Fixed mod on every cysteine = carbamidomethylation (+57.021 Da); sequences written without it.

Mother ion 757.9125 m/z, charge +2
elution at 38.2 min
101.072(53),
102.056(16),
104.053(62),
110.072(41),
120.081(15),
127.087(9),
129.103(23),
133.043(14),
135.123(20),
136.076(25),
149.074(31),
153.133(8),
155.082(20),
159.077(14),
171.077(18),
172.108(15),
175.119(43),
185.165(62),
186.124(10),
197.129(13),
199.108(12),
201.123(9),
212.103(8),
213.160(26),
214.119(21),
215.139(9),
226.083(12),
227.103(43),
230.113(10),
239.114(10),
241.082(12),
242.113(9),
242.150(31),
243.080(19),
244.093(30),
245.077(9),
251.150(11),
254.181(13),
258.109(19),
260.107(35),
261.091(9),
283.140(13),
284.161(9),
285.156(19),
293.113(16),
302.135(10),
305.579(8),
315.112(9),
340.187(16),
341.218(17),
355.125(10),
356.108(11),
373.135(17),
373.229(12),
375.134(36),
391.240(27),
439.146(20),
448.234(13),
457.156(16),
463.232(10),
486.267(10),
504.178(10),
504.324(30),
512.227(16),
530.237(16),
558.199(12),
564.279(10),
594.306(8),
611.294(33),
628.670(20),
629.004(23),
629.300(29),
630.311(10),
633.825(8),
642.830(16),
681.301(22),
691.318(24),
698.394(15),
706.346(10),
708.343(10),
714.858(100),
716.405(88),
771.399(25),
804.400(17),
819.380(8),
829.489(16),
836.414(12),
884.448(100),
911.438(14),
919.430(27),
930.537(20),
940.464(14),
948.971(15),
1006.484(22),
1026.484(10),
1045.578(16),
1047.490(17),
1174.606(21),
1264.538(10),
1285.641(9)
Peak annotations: 716.405: y6, 185.165: a2, 101.072: immonium Q, 110.072: immonium H, 504.324: y4, 391.240: y3, 213.160: b2, 1174.606: y10, 135.123: y1-18, 930.537: y8, 373.135: internal-QED, 341.218: b3, 102.056: immonium E, 829.489: y7, 642.830: y11-18^2, 698.394: y6-18, 254.181: y2, 373.229: y3-18, 463.232: internal-PDLH, 355.125: internal-QED-18, 564.279: internal-PDLHT, 1285.641: y11-17, 153.133: y1
Best candidate: VLQEDTLPDLHTK(+6.02)
Confidence: high, 99%
Not ruled out: none close
Mods: a heavy SILAC label on K13
Elemental formula: C60[13C]6H109N17O23
Precursor error: +1.4 ppm
Matched intensity: 27%
Bond coverage: 9 of 12
Protein match: Basigin (Bsg, P18572)
Position in protein: 177-189
Protein's organism: Mus musculus
Observed mass: 1513.810 Da
Order taken from the database: V1-L2, E4-D5, P8-D9

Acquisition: Source species: Mus musculus. Protease for the digest: trypsin. Peptides were fragmented with HCD.